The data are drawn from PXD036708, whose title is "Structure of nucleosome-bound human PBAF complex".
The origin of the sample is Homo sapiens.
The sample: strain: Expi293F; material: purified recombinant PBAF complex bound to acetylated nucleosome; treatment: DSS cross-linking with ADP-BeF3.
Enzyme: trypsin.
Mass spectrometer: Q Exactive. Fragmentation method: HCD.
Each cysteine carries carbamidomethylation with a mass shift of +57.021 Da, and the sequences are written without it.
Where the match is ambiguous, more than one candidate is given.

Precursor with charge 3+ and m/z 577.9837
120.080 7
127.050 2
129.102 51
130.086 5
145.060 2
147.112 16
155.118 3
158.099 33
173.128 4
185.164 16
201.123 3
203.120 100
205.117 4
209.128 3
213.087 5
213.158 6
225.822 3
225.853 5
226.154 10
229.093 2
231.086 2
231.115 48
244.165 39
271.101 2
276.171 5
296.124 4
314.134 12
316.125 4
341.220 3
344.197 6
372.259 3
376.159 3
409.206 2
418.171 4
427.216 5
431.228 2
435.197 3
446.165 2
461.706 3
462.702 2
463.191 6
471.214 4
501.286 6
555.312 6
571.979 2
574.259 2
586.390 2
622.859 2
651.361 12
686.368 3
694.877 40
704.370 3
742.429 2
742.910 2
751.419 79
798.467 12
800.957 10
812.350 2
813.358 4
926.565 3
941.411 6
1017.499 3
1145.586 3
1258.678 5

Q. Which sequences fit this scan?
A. MVISGGNFKPDTLKPK, near certain, 99%

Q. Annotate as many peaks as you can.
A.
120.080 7 imm(F)
127.050 2 internal-SG-H2O
129.102 51 y1-H2O
130.086 5 y1-NH3
145.060 2 internal-SG
147.112 16 y1
155.118 3 none
158.099 33 none
173.128 4 internal-IS-CO
185.164 16 internal-VI-CO
201.123 3 internal-IS
203.120 100 a2
205.117 4 none
209.128 3 none
213.087 5 internal-PD
213.158 6 internal-VI
225.822 3 none
225.853 5 none
226.154 10 y2-H2O
229.093 2 internal-GGN
231.086 2 none
231.115 48 b2
244.165 39 y2
271.101 2 none
276.171 5 internal-FK
296.124 4 internal-PDT-H2O
314.134 12 internal-PDT
316.125 4 internal-SGGN
341.220 3 none
344.197 6 b3
372.259 3 y3
376.159 3 internal-GGNF
409.206 2 none
418.171 4 none
427.216 5 internal-PDTL
431.228 2 b4
435.197 3 none
446.165 2 none
461.706 3 none
462.702 2 none
463.191 6 none
471.214 4 none
501.286 6 y14+++
555.312 6 internal-PDTLK
571.979 2 parent-H2O+++
574.259 2 none
586.390 2 y5
622.859 2 none
651.361 12 y12++
686.368 3 y13-NH3++
694.877 40 y13++
704.370 3 none
742.429 2 none
742.910 2 y14-NH3++
751.419 79 y14++
798.467 12 y7
800.957 10 y15++
812.350 2 none
813.358 4 none
926.565 3 y8
941.411 6 none
1017.499 3 none
1145.586 3 none
1258.678 5 none